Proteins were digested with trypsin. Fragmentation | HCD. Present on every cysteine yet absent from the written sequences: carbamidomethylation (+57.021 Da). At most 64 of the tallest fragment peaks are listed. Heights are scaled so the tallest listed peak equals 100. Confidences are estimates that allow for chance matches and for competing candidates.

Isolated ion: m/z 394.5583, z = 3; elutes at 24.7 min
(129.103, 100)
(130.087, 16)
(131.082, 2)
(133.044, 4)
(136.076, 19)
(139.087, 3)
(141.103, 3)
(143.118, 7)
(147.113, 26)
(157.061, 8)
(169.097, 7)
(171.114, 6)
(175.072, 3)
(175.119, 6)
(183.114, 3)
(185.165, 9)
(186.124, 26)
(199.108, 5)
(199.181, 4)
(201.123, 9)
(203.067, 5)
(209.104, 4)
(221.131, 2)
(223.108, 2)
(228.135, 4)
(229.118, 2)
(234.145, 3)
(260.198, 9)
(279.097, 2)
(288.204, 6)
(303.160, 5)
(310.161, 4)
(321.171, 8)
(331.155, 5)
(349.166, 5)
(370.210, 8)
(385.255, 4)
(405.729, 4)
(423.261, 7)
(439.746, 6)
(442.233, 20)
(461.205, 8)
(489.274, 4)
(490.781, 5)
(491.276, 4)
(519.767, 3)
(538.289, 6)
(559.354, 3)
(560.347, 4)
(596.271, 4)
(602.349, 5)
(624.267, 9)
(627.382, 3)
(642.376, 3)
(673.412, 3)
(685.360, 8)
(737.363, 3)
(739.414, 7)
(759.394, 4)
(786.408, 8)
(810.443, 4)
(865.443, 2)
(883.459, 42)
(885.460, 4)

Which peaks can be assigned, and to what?
147.113 y1 +K, 260.198 y2 +I, 423.261 y3 +Y, 538.289 y4 +D, 685.360 y5 +F, 786.408 y6 +T, 883.459 y7 +P, 442.233 y7^2, 171.114 b2 +IG, 129.103 y1-18, 130.087 y1-17, 865.443 y7-18, 141.103 b3-18^2, 143.118 a2, 461.205 int(PTFD), 624.267 int(PTFDY), 136.076 imm. Y

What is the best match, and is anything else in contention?
IGKPTFDYIK 0.99

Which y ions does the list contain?
y1, y2, y3, y4, y5, y6 and y7.